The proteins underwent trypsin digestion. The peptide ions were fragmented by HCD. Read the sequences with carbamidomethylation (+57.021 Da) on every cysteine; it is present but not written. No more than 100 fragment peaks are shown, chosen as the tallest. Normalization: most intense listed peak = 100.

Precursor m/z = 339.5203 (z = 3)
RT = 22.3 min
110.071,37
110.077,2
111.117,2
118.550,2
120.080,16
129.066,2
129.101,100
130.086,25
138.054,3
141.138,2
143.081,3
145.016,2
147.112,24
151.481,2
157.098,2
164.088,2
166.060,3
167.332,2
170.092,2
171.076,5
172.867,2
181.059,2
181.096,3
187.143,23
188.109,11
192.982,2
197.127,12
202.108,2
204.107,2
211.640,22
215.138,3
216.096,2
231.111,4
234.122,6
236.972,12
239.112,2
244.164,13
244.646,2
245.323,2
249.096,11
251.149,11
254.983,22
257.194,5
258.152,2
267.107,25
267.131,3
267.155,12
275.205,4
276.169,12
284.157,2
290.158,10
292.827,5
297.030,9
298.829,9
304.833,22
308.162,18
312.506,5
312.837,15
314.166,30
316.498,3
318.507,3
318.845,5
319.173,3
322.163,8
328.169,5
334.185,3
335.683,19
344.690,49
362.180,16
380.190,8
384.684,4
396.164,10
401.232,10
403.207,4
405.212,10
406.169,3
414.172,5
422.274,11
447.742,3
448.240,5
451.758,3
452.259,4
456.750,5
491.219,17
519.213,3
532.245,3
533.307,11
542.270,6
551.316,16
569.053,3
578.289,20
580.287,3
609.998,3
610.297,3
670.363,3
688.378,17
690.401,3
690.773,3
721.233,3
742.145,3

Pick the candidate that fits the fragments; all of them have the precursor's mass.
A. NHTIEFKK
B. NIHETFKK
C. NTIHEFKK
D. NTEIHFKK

Pick C, NTIHEFKK. Matched b and y ions by option: 6 for A, 5 for B, 10 for C and 7 for D.

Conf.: 99%
What each peak is:
147.112,y1 +K
275.205,y2 +K
422.274,y3 +F
211.640,y3(2+)
551.316,y4 +E
688.378,y5 +H
344.690,y5(2+)
401.232,y6(2+) +I
451.758,y7(2+) +T
216.096,b2 +NT
129.101,y1-H2O
130.086,y1-NH3
257.194,y2-H2O
533.307,y4-H2O
267.155,y4-H2O(2+)
670.363,y5-H2O
335.683,y5-H2O(2+)
362.180,internal IHE-H2O
380.190,internal IHE
396.164,internal HEF-H2O
405.212,internal EFK
414.172,internal HEF
542.270,internal HEFK
110.071,Imm-H
120.080,Imm-F